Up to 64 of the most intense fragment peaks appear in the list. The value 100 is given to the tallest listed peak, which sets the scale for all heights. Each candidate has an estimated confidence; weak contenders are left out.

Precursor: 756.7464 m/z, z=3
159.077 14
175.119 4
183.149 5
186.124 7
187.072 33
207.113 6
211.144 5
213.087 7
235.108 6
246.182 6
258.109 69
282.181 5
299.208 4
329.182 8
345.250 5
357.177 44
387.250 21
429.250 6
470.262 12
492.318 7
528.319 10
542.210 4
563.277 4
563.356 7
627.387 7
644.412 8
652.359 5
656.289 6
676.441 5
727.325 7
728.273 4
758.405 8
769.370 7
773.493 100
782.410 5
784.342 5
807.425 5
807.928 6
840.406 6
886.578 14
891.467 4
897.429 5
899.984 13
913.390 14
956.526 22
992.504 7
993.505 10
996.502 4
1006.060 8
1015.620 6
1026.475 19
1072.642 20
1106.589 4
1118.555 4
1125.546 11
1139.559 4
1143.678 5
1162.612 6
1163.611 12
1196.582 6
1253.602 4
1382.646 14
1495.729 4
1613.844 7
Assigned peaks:
* 159.077 = a2
* 183.149 = LP-CO internal
* 186.124 = GK internal
* 187.072 = b2
* 211.144 = LP internal
* 213.087 = PD internal
* 246.182 = y2
* 258.109 = b3
* 282.181 = y5²⁺
* 299.208 = IGK internal
* 329.182 = a4
* 345.250 = y3
* 357.177 = b4
* 387.250 = y7²⁺
* 429.250 = PLAF internal
* 470.262 = b5
* 492.318 = y4
* 528.319 = PLAFV internal
* 542.210 = PDEEA internal
* 563.277 = b11²⁺
* 563.356 = y5
* 627.387 = PLAFVV internal
* 676.441 = y6
* 773.493 = y7
* 807.425 = y15²⁺
* 807.928 = y15²⁺ 13C
* 886.578 = y8
* 891.467 = y17-NH3²⁺
* 899.984 = y17²⁺
* 956.526 = y18²⁺
* 996.502 = b10
* 1006.060 = y19²⁺
* 1015.620 = y9
* 1072.642 = y10
* 1125.546 = b11
* 1143.678 = y11
* 1196.582 = b12
* 1253.602 = b13
* 1382.646 = b14
* 1495.729 = b15
* 1613.844 = y15
Peptide call: DAAVIGKPDEEAGELPLAFVVK, near certain
Modified residues: none
Precursor error: +5.5 ppm
Cleavages seen: 16 of 21
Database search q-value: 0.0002
Measured neutral mass: 2267.217 Da

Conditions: organism=Drosophila melanogaster. Conditions of this sample: strain: S2R+; material: cells; silac mix: Hakai knockdown (heavy) vs lacZ control knockdown (light), forward. The protein sample was treated with trypsin for digestion. MS2 spectra: HCD, acquired on Q Exactive Plus.